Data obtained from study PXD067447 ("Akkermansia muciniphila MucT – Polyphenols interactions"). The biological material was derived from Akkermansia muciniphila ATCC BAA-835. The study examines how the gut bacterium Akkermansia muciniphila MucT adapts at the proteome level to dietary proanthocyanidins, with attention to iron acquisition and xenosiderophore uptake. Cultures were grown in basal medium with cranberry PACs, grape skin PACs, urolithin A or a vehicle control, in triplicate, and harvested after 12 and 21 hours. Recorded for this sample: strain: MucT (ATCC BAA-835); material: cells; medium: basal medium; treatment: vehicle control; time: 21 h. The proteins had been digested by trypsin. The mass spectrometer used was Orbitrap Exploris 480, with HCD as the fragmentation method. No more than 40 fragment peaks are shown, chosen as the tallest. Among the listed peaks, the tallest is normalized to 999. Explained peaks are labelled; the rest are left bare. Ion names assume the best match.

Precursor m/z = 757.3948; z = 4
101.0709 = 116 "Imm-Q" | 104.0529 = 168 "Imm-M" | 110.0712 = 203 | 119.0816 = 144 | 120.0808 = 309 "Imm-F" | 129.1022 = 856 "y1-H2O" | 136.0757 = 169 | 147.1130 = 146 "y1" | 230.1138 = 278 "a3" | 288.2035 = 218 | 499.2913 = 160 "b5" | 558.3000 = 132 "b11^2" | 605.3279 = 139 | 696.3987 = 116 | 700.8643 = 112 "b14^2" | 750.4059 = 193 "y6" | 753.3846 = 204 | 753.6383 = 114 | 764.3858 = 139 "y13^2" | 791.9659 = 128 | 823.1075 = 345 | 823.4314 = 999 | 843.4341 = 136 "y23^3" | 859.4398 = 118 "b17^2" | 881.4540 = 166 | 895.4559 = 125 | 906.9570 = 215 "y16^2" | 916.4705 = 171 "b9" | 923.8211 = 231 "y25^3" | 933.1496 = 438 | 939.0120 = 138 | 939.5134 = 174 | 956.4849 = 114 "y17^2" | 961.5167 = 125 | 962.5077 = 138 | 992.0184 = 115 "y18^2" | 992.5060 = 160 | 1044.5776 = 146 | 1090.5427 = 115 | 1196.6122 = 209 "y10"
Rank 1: AADKLGTQMKAVGEVMSIGQNFKEAFQK
How sure: 0.90
Other contenders: nothing close
Modified residues: none | Precursor mass error: +4.5 ppm | Intensity explained: 47% | Species: Akkermansia muciniphila